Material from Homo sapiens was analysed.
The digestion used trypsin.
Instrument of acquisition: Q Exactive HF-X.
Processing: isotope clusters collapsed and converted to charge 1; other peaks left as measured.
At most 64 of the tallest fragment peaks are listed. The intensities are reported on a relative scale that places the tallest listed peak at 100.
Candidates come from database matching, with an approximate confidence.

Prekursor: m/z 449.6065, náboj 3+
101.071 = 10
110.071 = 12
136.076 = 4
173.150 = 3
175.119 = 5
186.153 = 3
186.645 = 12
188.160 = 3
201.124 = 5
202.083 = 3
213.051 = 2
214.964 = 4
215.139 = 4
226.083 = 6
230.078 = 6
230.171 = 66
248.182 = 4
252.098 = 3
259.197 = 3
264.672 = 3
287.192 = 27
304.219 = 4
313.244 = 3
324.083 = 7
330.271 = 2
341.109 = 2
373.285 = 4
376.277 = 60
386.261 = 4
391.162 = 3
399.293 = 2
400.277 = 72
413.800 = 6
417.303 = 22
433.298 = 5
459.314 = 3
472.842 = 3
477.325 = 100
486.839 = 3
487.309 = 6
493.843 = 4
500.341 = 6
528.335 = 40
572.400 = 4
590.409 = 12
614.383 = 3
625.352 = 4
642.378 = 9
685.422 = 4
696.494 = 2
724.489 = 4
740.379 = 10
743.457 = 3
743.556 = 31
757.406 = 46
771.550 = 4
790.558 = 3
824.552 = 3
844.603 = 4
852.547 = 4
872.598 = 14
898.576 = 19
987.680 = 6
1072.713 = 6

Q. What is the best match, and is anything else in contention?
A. [+229.1629]-GIQNDLTK[+229.1629]
Match probability: 0.99

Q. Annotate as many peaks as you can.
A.
m/z 376.277: y1
m/z 477.325: y2
m/z 590.409: y3
m/z 287.192: b1
m/z 400.277: b2
m/z 528.335: b3
m/z 642.378: b4
m/z 757.406: b5
m/z 459.314: y2-H2O
m/z 572.400: y3-H2O
m/z 625.352: b4-NH3
m/z 740.379: b5-NH3
m/z 259.197: a1
m/z 500.341: a3
m/z 614.383: a4
m/z 202.083: int(ND-CO)
m/z 215.139: int(LT)
m/z 230.078: int(ND)
m/z 101.071: imm. Q
m/z 230.171: whole tag

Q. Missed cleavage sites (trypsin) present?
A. None present.